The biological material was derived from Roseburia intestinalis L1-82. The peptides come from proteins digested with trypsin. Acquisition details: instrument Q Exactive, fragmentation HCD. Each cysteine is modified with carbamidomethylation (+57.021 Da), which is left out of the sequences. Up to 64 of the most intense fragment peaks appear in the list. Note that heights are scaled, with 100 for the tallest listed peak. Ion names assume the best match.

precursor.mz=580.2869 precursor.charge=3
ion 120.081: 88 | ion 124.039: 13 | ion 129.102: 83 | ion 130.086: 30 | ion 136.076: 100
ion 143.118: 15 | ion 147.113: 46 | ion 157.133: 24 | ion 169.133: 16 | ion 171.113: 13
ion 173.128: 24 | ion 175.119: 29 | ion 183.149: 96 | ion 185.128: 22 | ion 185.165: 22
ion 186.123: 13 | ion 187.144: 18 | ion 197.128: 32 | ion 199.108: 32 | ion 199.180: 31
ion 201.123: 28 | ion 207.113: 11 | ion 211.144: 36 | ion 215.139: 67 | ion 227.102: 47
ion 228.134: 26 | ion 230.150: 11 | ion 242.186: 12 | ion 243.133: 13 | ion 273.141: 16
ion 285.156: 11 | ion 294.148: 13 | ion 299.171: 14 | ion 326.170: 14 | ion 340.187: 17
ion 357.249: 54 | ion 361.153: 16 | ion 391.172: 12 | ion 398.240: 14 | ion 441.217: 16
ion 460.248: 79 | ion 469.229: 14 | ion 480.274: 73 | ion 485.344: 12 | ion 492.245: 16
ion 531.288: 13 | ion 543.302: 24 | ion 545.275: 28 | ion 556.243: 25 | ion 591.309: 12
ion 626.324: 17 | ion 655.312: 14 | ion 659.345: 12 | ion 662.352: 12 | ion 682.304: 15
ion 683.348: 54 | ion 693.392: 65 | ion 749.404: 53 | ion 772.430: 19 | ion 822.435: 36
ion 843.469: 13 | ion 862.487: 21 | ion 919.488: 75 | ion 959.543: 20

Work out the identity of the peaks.
y1 (147.113) | y2 (294.148) | y3 (441.217) | y4 (556.243) | y5 (655.312) | b2 (185.128) | b3 (299.171) | b4 (398.240) | b5 (545.275) | y1-H2O (129.102) | y1-NH3 (130.086) | y2-CH4SO (230.150) | y4-CH4SO (492.245) | y5-CH4SO (591.309) | y6-CH4SO (662.352) | a2 (157.133) | F immonium (120.081)

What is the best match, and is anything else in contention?
LANVM(+15.99)PIEEAVDFM(+15.99)K, very strong
Probably mixed in: RPDRDAQLVAENIALQLENR, 4+, precursor 581.07. Ions: y1 (175.119) | y4 (531.288) | y5 (659.345) | y6 (772.430) | y7 (843.469)